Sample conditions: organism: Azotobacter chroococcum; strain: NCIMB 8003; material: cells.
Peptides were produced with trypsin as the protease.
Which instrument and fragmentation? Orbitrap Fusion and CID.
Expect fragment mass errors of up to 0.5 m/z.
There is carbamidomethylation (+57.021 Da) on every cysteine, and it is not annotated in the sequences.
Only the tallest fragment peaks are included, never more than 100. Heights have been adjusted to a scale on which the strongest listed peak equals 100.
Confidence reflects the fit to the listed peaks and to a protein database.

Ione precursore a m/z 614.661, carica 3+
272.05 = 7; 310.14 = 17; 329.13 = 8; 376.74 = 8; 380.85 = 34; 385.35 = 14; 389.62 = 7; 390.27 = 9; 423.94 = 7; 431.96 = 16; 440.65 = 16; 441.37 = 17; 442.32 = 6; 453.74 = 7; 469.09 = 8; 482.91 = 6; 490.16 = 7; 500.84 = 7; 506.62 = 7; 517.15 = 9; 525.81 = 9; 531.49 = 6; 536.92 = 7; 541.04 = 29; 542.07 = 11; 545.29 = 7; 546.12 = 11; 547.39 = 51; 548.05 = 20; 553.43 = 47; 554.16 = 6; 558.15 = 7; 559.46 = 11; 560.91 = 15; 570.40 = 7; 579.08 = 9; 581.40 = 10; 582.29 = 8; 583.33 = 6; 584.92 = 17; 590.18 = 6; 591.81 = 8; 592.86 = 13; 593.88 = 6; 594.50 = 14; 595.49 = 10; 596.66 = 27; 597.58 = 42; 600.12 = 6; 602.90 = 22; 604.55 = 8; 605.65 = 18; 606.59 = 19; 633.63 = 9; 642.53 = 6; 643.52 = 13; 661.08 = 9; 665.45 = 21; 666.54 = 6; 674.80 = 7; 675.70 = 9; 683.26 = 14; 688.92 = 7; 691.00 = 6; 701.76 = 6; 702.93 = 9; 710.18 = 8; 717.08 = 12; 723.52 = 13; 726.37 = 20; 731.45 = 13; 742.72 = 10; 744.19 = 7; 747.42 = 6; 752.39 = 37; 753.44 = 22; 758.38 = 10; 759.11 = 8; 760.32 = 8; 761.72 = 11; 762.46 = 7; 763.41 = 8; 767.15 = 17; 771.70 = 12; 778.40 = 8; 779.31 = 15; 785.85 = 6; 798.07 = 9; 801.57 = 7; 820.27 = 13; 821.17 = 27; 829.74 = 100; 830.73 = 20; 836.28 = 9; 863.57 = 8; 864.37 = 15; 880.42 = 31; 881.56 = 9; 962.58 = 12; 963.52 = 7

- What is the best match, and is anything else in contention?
  ALPEFGFTVQSANLGYK
Chance of being right: 99%

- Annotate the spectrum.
  y2 (310.14); y8++ (440.65); y10++ (541.04); b5 (558.15); y5 (594.50); y6 (665.45); y6 iso1 (666.54); y7 (752.39); y7 iso1 (753.44); b7 (762.46); b15++ (767.15); y15++ (829.74); y8 (880.42); y8 iso1 (881.56); b9 (962.58); b9 iso1 (963.52)